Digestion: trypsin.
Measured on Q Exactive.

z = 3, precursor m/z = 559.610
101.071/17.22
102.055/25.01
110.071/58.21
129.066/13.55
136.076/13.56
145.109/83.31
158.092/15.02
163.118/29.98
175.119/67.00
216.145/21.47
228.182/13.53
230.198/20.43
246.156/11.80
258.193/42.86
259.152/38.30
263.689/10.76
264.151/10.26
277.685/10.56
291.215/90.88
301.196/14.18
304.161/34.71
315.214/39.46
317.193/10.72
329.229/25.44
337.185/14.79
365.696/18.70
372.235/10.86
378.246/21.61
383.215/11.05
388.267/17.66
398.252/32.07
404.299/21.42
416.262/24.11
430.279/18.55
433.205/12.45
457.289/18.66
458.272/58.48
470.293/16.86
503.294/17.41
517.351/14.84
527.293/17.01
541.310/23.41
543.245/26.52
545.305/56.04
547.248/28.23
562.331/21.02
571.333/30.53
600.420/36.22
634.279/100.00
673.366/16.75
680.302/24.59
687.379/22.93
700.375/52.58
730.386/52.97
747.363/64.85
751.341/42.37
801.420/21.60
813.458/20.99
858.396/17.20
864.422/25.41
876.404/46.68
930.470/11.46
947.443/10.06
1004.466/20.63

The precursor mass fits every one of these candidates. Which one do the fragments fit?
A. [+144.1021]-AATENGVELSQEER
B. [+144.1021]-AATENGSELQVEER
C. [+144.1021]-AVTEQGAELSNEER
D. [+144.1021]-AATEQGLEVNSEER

C

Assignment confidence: 99%
Fragment annotation:
m/z 101.07: imm. Q
m/z 102.06: imm. E
m/z 145.11: cleaved tag
m/z 158.09: y1-NH3
m/z 175.12: y1
m/z 216.15: b1
m/z 304.16: y2
m/z 315.21: b2
m/z 388.27: a3
m/z 398.25: b3-H2O
m/z 416.26: b3
m/z 433.21: y3
m/z 527.29: b4-H2O
m/z 545.31: b4
m/z 547.25: y4
m/z 634.28: y5
m/z 673.37: b5
m/z 730.39: b6
m/z 747.36: y6
m/z 801.42: b7
m/z 858.40: y7-H2O
m/z 876.40: y7
m/z 930.47: b8
m/z 947.44: y8
m/z 1004.47: y9